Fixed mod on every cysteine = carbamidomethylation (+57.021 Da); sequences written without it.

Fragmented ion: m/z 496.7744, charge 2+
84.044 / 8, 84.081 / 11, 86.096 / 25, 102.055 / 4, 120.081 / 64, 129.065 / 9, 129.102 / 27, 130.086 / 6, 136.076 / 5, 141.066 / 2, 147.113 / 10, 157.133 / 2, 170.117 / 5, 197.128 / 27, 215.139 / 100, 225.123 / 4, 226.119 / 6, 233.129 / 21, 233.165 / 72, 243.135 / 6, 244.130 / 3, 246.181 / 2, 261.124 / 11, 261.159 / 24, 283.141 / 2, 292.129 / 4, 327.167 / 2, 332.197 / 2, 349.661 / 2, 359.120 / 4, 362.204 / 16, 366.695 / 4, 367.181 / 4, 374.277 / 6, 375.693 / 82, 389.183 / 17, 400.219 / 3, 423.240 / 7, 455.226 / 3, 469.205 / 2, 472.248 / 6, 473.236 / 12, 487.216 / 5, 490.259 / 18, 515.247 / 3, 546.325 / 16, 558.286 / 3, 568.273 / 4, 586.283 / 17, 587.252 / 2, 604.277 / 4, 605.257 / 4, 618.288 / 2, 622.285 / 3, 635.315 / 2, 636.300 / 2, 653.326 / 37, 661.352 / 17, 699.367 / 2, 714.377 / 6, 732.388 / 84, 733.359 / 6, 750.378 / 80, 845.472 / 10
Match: FLADGDKVK
How sure: almost certain
Precursor mass error: +0.4 ppm; Cleavages seen: 7 of 8; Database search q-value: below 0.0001; From protein: Translation initiation factor IF-3 (KIW84_040294, A0A9D5APJ7); Protein's organism: Pisum sativum
Peaks accounted for:
| m/z | ion |
|---|---|
| 147.113 | y1 +K |
| 246.181 | y2 +V |
| 374.277 | y3 +K |
| 546.325 | y5 +GD |
| 661.352 | y6 +D |
| 732.388 | y7 +A |
| 366.695 | y7++ |
| 845.472 | y8 +L |
| 423.240 | y8++ |
| 261.159 | b2 +FL |
| 332.197 | b3 +A |
| 129.102 | y1-H2O |
| 130.086 | y1-NH3 |
| 714.377 | y7-H2O |
| 233.165 | a2 |
| 359.120 | int. ADGD |
| 400.219 | int. GDKV |
| 84.081 | imm(K-NH3) |
| 86.096 | imm(L/I) |
| 120.081 | imm(F) |

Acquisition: Source species: Lathyrus oleraceus. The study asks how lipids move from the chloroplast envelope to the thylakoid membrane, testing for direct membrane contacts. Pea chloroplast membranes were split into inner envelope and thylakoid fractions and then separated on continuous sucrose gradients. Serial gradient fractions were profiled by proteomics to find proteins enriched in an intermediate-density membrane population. Experimental condition: material: chloroplast membrane fraction; extract: sucrose gradient membrane fraction, in-gel tryptic digest. The protease used was trypsin. Recorded on Orbitrap Eclipse.